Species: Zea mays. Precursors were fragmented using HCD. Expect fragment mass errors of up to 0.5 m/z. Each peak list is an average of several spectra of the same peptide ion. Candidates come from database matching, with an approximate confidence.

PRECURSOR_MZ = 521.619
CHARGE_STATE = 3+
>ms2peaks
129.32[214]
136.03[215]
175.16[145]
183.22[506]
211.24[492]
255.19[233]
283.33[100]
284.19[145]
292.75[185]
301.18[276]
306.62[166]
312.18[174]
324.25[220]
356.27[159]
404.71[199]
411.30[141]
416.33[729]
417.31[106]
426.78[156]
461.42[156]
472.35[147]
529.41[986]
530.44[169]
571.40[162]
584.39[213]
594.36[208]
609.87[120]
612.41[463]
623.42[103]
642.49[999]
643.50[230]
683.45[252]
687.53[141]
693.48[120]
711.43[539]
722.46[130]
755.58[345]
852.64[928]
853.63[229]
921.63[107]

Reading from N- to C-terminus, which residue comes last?
Arginine (R).

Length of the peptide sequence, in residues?
A total of 14 residues.

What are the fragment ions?
175.16 → y1 +R
416.33 → y4 +GSP
529.41 → y5 +L
642.49 → y6 +I
755.58 → y7 +L
852.64 → y8 +P
426.78 → y8++
301.18 → b2 +YH
612.41 → b5 +SSH
711.43 → b6 +V
356.27 → b6++
404.71 → b7++ +P
921.63 → b8 +L
461.42 → b8++
255.19 → y2-NH3
594.36 → b5-H2O
693.48 → b6-H2O
584.39 → a5
683.45 → a6
417.31 → y4 iso1
530.44 → y5 iso1
643.50 → y6 iso1
853.63 → y8 iso1

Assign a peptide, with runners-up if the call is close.
  YHSSHVPLILGSPR	0.99

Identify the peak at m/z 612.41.
m/z 612.41 is identified as b5, representing the first 5 residues (YHSSH), charge 1+.

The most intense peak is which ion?
The ion y6 accounts for m/z 642.49: the last 6 residues (ILGSPR), charge 1+.

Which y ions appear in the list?
y1, y4, y5, y6, y7 and y8.